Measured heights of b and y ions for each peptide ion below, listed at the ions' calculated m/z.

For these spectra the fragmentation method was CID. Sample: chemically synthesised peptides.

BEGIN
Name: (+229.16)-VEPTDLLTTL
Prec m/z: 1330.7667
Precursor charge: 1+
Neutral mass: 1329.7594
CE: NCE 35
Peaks
458.281, Intensität 180 b2
656.382, Intensität 30 b4
771.409, Intensität 1000 b5
873.493, Intensität 40 y8
884.493, Intensität 380 b6
997.577, Intensität 530 b7
1002.535, Intensität 20 y9
1098.624, Intensität 260 b8
1199.672, Intensität 190 b9
END

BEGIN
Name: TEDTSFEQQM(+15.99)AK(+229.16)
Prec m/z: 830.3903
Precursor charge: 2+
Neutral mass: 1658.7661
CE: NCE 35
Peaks
346.124, Intensität 70 b3
376.276, Intensität 580 y1
447.313, Intensität 670 y2
490.258, Intensität 20 y6++
534.204, Intensität 80 b5
563.792, Intensität 100 y7++
594.348, Intensität 640 y3
607.308, Intensität 80 y8++
657.832, Intensität 350 y9++
681.273, Intensität 150 b6
715.345, Intensität 200 y10++
722.407, Intensität 780 y4
779.866, Intensität 40 y11++
810.315, Intensität 170 b7
850.465, Intensität 810 y5
938.374, Intensität 200 b8
979.508, Intensität 1000 y6
1066.432, Intensität 180 b9
1126.576, Intensität 490 y7
1213.468, Intensität 30 b10
1213.608, Intensität 470 y8
1284.505, Intensität 200 b11
1314.656, Intensität 40 y9
1429.683, Intensität 30 y10
END

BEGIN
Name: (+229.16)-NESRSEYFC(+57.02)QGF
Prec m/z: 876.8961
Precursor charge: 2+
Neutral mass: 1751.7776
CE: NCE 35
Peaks
344.213, Intensität 80 b1
351.166, Intensität 10 y3
466.735, Intensität 120 b6++
473.256, Intensität 230 b2
511.197, Intensität 70 y4
548.267, Intensität 110 b7++
560.288, Intensität 40 b3
621.801, Intensität 150 b8++
658.265, Intensität 30 y5
701.817, Intensität 390 b9++
705.293, Intensität 30 y11++
716.389, Intensität 90 b4
765.846, Intensität 1000 b10++
794.357, Intensität 770 b11++
803.421, Intensität 660 b5
821.329, Intensität 70 y6
932.464, Intensität 270 b6
1037.403, Intensität 10 y8
1095.527, Intensität 180 b7
1193.504, Intensität 30 y9
1242.595, Intensität 220 b8
1280.536, Intensität 290 y10
1402.626, Intensität 50 b9
1409.579, Intensität 80 y11
END

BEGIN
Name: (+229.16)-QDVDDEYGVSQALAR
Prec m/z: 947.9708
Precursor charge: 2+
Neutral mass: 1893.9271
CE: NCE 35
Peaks
358.229, Intensität 133 b1
359.240, Intensität 53 y3
430.277, Intensität 27 y4
473.256, Intensität 573 b2
558.336, Intensität 40 y5
572.324, Intensität 133 b3
604.799, Intensität 13 y11++
645.368, Intensität 173 y6
662.312, Intensität 13 y12++
687.351, Intensität 707 b4
744.436, Intensität 67 y7
769.360, Intensität 133 y14++
801.458, Intensität 227 y8
802.378, Intensität 1000 b5
931.421, Intensität 267 b6
964.521, Intensität 333 y9
1093.564, Intensität 933 y10
1094.484, Intensität 507 b7
1151.505, Intensität 173 b8
1208.591, Intensität 760 y11
1250.574, Intensität 213 b9
1323.618, Intensität 227 y12
1337.606, Intensität 53 b10
1422.686, Intensität 520 y13
1465.664, Intensität 27 b11
1536.702, Intensität 67 b12
1537.713, Intensität 253 y14
1649.786, Intensität 67 b13
1720.823, Intensität 120 b14
END

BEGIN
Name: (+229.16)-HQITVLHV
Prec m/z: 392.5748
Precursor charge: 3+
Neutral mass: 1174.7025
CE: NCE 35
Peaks
184.618, Intensität 58 y3++
234.152, Intensität 115 y4++
248.147, Intensität 962 b2++
255.145, Intensität 192 y2
284.676, Intensität 38 y5++
304.690, Intensität 404 b3++
341.218, Intensität 77 y6++
355.213, Intensität 308 b4++
367.229, Intensität 769 b1
368.229, Intensität 500 y3
405.248, Intensität 442 y7++
461.290, Intensität 212 b6++
467.298, Intensität 212 y4
495.288, Intensität 481 b2
529.819, Intensität 442 b7++
568.345, Intensität 1000 y5
608.372, Intensität 58 b3
681.429, Intensität 115 y6
808.488, Intensität 38 b5
809.488, Intensität 38 y7
921.572, Intensität 38 b6
END

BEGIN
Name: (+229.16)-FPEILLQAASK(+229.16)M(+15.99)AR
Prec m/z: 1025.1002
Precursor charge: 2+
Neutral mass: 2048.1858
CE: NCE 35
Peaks
377.239, Intensität 667 b1
603.334, Intensität 333 b3
829.502, Intensität 333 b5
837.481, Intensität 1000 y5
942.586, Intensität 333 b6
979.556, Intensität 333 y7
1672.962, Intensität 1000 y13
END

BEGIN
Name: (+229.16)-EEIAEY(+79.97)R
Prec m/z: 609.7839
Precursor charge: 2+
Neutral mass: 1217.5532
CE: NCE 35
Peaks
175.119, Intensität 20 y1
359.213, Intensität 110 b1
418.149, Intensität 920 y2
488.255, Intensität 240 b2
547.191, Intensität 70 y3
601.339, Intensität 240 b3
618.228, Intensität 90 y4
672.377, Intensität 220 b4
731.312, Intensität 160 y5
801.419, Intensität 1000 b5
860.355, Intensität 50 y6
1044.449, Intensität 120 b6
END

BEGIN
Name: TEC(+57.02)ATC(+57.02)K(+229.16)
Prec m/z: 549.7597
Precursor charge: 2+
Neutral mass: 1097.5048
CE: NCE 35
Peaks
231.098, Intensität 60 b2
376.276, Intensität 250 y1
391.128, Intensität 90 b3
434.715, Intensität 1000 y5++
462.165, Intensität 110 b4
499.236, Intensität 20 y6++
536.306, Intensität 370 y2
563.213, Intensität 90 b5
637.354, Intensität 390 y3
708.391, Intensität 200 y4
723.244, Intensität 70 b6
868.422, Intensität 160 y5
END

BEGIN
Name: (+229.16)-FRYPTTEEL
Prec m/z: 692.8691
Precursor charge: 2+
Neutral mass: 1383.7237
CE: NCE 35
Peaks
377.239, Intensität 20 b1
447.755, Intensität 30 b5++
491.235, Intensität 70 y4
498.279, Intensität 50 b6++
533.340, Intensität 80 b2
562.801, Intensität 500 b7++
592.282, Intensität 20 y5
627.322, Intensität 1000 b8++
852.399, Intensität 50 y7
894.503, Intensität 20 b5
995.551, Intensität 20 b6
1008.500, Intensität 30 y8
1124.594, Intensität 60 b7
1253.636, Intensität 20 b8
END

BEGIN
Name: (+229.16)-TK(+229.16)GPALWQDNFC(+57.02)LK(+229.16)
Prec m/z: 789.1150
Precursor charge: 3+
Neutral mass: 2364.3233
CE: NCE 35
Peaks
331.218, Intensität 51 b1
344.742, Intensität 20 b2++
373.252, Intensität 40 b3++
376.276, Intensität 273 y1
421.779, Intensität 20 b4++
457.297, Intensität 303 b5++
489.360, Intensität 202 y2
513.839, Intensität 515 b6++
577.297, Intensität 20 y7++
606.879, Intensität 414 b7++
649.390, Intensität 404 y3
670.337, Intensität 40 y8++
670.908, Intensität 556 b8++
688.476, Intensität 61 b2
726.879, Intensität 10 y9++
728.422, Intensität 1000 b9++
745.497, Intensität 91 b3
762.398, Intensität 30 y10++
796.459, Intensität 131 y4
839.435, Intensität 10 y12++
858.977, Intensität 293 b11++
910.502, Intensität 344 y5
913.587, Intensität 81 b5
938.993, Intensität 162 b12++
995.535, Intensität 121 b13++
1018.064, Intensität 51 y13++
1025.529, Intensität 283 y6
1026.671, Intensität 293 b6
1153.587, Intensität 121 y7
1212.750, Intensität 71 b7
1339.667, Intensität 81 y8
1340.809, Intensität 81 b8
1452.751, Intensität 20 y9
1455.836, Intensität 20 b9
END

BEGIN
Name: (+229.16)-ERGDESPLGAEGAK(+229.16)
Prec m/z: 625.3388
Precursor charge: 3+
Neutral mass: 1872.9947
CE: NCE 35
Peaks
258.161, Intensität 30 b2++
286.671, Intensität 10 b3++
344.185, Intensität 530 b4++
359.213, Intensität 30 b1
376.276, Intensität 380 y1
408.706, Intensität 190 b5++
437.763, Intensität 10 y7++
447.313, Intensität 220 y2
452.222, Intensität 130 b6++
486.290, Intensität 160 y8++
500.749, Intensität 120 b7++
504.334, Intensität 980 y3
515.314, Intensität 20 b2
529.806, Intensität 30 y9++
557.291, Intensität 470 b8++
585.801, Intensität 680 b9++
594.327, Intensität 20 y10++
633.377, Intensität 280 y4
685.841, Intensität 1000 b11++
687.362, Intensität 180 b4
704.414, Intensität 190 y5
714.352, Intensität 330 b12++
749.870, Intensität 140 b13++
758.402, Intensität 120 y13++
761.435, Intensität 480 y6
816.405, Intensität 50 b5
874.520, Intensität 80 y7
903.437, Intensität 110 b6
971.572, Intensität 70 y8
1058.604, Intensität 120 y9
1113.574, Intensität 90 b8
1170.595, Intensität 80 b9
1187.647, Intensität 130 y10
1241.632, Intensität 40 b10
END

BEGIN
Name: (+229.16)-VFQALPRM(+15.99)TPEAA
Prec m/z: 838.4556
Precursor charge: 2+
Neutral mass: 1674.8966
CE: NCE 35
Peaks
329.239, Intensität 333 b1
476.307, Intensität 167 b2
604.366, Intensität 333 b3
675.403, Intensität 500 b4
758.413, Intensität 500 b11++
788.487, Intensität 1000 b5
793.932, Intensität 833 b12++
888.424, Intensität 500 y8
1001.508, Intensität 167 y9
1072.546, Intensität 167 y10
1347.673, Intensität 333 y12
END